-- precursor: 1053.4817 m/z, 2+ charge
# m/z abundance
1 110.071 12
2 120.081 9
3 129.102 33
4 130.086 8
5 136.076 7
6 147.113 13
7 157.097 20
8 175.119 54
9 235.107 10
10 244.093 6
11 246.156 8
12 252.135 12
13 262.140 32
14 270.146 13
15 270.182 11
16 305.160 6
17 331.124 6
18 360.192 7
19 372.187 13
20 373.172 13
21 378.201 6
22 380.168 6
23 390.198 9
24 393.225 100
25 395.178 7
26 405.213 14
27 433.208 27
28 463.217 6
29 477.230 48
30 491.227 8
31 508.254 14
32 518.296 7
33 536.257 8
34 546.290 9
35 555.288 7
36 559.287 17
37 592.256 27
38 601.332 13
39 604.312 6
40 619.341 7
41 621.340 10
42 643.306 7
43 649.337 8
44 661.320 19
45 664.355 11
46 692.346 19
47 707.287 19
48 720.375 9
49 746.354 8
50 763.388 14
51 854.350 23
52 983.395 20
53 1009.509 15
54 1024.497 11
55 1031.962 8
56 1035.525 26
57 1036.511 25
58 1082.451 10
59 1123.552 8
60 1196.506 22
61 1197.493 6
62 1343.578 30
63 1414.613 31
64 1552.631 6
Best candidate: [Carbamyl]-ILNNGHAFNVEFDDSQDK
Confidence: 99%
Mass error: +1.8 ppm
Explained intensity: 50%
Bonds covered: 15 of 17
Protein: Carbonic anhydrase 2 (CA2, P00918)
Matched peaks: 110.071 is immonium H, 120.081 is immonium F, 129.102 is a1+, 130.086 is y1-NH3+, 147.113 is y1+, 157.097 is b1+, 244.093 is int(QD), 262.140 is y2+, 270.182 is b2+, 331.124 is int(DSQ), 372.187 is y3-H2O+, 373.172 is y3-NH3+, 380.168 is int(NGHA), 390.198 is y3+, 477.230 is y4+, 555.288 is b5+, 592.256 is y5+, 664.355 is a6+, 692.346 is b6+, 707.287 is y6+, 746.354 is b7-NH3+, 763.388 is b7+, 854.350 is y7+, 983.395 is y8+, 1024.497 is b9+, 1082.451 is y9+, 1123.552 is b10+, 1196.506 is y10+, 1343.578 is y11+, 1414.613 is y12+

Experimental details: Sample species: Homo sapiens. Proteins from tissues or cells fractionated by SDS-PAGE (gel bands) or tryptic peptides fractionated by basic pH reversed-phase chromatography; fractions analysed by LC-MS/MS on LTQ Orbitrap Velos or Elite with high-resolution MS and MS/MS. The sample: clinical group: histologically normal; time: adult; material: retina; extract: basic reversed-phase peptide fractionation; method: basic reversed-phase fractionation, LTQ Orbitrap Elite; fraction: 12. Cleaved with trypsin. Fragmentation used: HCD.